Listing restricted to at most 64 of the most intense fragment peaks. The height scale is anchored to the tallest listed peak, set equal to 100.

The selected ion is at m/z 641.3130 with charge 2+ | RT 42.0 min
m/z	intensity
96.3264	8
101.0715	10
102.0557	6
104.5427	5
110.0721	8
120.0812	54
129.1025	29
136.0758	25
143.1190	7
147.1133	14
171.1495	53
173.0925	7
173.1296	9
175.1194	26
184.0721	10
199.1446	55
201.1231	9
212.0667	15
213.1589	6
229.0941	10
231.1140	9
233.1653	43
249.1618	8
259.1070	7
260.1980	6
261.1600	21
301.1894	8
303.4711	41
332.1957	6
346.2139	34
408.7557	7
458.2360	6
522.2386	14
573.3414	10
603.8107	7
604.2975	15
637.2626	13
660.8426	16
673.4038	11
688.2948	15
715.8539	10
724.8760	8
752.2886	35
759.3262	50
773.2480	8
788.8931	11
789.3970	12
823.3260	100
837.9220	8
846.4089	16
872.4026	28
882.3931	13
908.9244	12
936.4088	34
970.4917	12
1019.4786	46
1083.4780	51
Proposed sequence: VVFLADDEM(ox)AR - 99%
Mods: oxidation on M9
Chemical formula: C55H88N14O19S
Theoretical neutral mass: 1280.6071 Da
Mass error: +3.4 ppm
Intensity explained: 59%
Protein match: Lipid droplet-associated hydrolase (sturkopf, Q9W0H3)
Protein positions: 220-230
Protein's organism: Drosophila melanogaster
Precursor neutral mass: 1280.611 Da
Assignments: Imm-E at 102.0557 | Imm-F at 120.0812 | a2 at 171.1495 | y1 at 175.1194 | b2 at 199.1446 | FL-CO internal at 233.1653 | FL internal at 261.1600 | FLA internal at 332.1957 | b3 at 346.2139 | y4-CH4SO at 458.2360 | y4 at 522.2386 | y5 at 637.2626 | y6-CH4SO at 688.2948 | y6 at 752.2886 | y7-CH4SO at 759.3262 | y7 at 823.3260 | y8 at 936.4088 | y9-CH4SO at 1019.4786 | y9 at 1083.4780

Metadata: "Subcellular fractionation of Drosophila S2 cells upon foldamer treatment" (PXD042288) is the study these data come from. The sample was taken from Drosophila melanogaster. Recorded for this sample: material: cultured cells; medium: Schneider's Drosophila medium; time: 48 h. Peptides were produced with trypsin as the protease. The instrument in this experiment was Q Exactive HF; ions were fragmented by HCD.